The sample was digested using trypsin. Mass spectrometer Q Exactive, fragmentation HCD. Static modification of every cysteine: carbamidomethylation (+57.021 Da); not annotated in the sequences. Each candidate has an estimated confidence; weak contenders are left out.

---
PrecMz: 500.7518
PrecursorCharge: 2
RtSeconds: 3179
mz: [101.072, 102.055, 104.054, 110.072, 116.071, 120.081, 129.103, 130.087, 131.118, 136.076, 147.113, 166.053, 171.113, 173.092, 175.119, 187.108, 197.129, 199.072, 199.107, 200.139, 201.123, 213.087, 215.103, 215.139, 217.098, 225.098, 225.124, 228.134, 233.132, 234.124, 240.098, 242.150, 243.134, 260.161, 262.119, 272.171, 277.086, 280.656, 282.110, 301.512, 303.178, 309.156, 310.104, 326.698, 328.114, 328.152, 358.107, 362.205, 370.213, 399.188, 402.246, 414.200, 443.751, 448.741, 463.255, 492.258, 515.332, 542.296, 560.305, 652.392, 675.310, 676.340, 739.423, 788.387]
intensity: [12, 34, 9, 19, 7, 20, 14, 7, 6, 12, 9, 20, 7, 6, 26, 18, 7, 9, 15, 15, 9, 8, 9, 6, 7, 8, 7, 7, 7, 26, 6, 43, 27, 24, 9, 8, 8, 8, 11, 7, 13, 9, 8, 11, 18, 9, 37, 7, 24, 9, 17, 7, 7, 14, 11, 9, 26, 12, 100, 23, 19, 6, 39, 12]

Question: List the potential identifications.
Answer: (-17.03)-QSELPTQSK
Reliability: 99%

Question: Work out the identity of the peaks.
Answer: y5+ at 560.305; E immonium at 102.055; b3+ at 328.114; y1-H2O+ at 129.103; Q immonium at 101.072; y5-H2O+ at 542.296; y4+ at 463.255; y1+ at 147.113; b2+ at 199.072; b3-H2O+ at 310.104; y5++ at 280.656; y1-NH3+ at 130.087; y3+ at 362.205
Looks chimeric with: NFSHLVQR (2+, m/z 500.77): y1+ at 175.119; b2+ at 262.119; y2+ at 303.178; y3+ at 402.246; y4+ at 515.332; y5+ at 652.392; y6+ at 739.423